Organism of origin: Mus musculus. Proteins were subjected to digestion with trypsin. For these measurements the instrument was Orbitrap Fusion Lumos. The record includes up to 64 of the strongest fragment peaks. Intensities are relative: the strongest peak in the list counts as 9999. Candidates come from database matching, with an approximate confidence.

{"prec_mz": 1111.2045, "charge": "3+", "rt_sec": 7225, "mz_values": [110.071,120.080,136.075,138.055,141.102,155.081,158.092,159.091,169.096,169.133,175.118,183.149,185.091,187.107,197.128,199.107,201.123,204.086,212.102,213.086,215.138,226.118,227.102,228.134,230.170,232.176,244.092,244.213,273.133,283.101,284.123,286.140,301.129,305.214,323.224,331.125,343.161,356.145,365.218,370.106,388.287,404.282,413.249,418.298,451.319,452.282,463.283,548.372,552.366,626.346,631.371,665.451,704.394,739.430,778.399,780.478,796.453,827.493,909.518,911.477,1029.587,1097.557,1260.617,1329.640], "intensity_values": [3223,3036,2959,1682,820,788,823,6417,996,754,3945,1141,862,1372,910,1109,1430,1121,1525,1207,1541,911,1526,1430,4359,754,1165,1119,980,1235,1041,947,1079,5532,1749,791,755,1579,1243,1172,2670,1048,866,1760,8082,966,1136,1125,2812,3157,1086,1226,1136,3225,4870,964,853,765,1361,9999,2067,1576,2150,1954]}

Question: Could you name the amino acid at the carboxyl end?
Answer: Lysine, i.e. K.

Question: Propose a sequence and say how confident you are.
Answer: [+304.2071]-GTYLGDWYSVNWMEDSDVEDLTK[+304.2071] [99%]

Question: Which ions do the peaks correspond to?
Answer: {"immonium Y": 136.075, "immonium W": 159.091, "int(LGD)": 286.140, "tag ion": 305.214, "y1": 451.319, "b2": 463.283, "y2": 552.366, "b3": 626.346, "y3": 665.451, "b4": 739.430, "y4": 780.478, "b5": 796.453, "y5": 909.518, "b6": 911.477, "b7": 1097.557, "b8": 1260.617, "b9-18": 1329.640}

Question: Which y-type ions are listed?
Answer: y1, y2, y3, y4 and y5.

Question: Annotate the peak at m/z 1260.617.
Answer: At m/z 1260.617 the ion is b8, which denotes the first 8 residues (GTYLGDWY), charge 1+.